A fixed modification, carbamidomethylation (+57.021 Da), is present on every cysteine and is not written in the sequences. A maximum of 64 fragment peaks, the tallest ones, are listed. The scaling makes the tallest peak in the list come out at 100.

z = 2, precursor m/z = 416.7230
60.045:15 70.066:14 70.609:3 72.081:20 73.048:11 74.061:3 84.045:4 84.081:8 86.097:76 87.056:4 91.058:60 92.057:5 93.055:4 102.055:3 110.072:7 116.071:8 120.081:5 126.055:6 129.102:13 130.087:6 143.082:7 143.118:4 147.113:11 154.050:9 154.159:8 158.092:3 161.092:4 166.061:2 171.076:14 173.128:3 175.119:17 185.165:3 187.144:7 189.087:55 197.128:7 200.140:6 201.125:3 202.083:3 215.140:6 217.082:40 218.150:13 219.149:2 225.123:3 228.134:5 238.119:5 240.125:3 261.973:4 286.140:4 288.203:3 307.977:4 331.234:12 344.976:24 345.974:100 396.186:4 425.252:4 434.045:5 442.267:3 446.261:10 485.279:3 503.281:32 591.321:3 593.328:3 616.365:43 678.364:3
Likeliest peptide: SEIGN[Deamidated]LAK
Chance of being right: 99%
Also possible: none
Modifications: deamidation on N5
Theoretical neutral mass: 831.4338 Da
Mass error: -2.8 ppm
Bond coverage: 6 of 7
Measured neutral mass: 831.431 Da
Fragment ions:
60.045 15 a1
70.066 14 ?
70.609 3 ?
72.081 20 ?
73.048 11 ?
74.061 3 ?
84.045 4 Imm-E-H2O
84.081 8 Imm-K-NH3
86.097 76 Imm-L/I
87.056 4 ?
91.058 60 ?
92.057 5 ?
93.055 4 ?
102.055 3 Imm-E
110.072 7 ?
116.071 8 ?
120.081 5 ?
126.055 6 ?
129.102 13 y1-H2O
130.087 6 y1-NH3
143.082 7 ?
143.118 4 ?
147.113 11 y1
154.050 9 ?
154.159 8 ?
158.092 3 ?
161.092 4 ?
166.061 2 ?
171.076 14 ?
173.128 3 ?
175.119 17 ?
185.165 3 ?
187.144 7 ?
189.087 55 a2
197.128 7 ?
200.140 6 y2-H2O
201.125 3 y2-NH3
202.083 3 ?
215.140 6 ?
217.082 40 b2
218.150 13 y2
219.149 2 ?
225.123 3 ?
228.134 5 ?
238.119 5 ?
240.125 3 ?
261.973 4 ?
286.140 4 IGN[Deamidated] internal
288.203 3 ?
307.977 4 ?
331.234 12 y3
344.976 24 ?
345.974 100 ?
396.186 4 ?
425.252 4 ?
434.045 5 ?
442.267 3 ?
446.261 10 y4
485.279 3 ?
503.281 32 y5
591.321 3 ?
593.328 3 ?
616.365 43 y6
678.364 3 ?

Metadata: The sample was prepared from Pseudomonas aeruginosa BWHPSA046. Experimental condition: strain: PAO1; material: total cell lysate; extract: streptavidin enrichment of desthiobiotin-clicked proteins. Proteins were cut into peptides with trypsin. Source instrument: Q Exactive Plus. Multiply charged fragments may be listed at their singly charged m/z, since the data were charge-deconvoluted.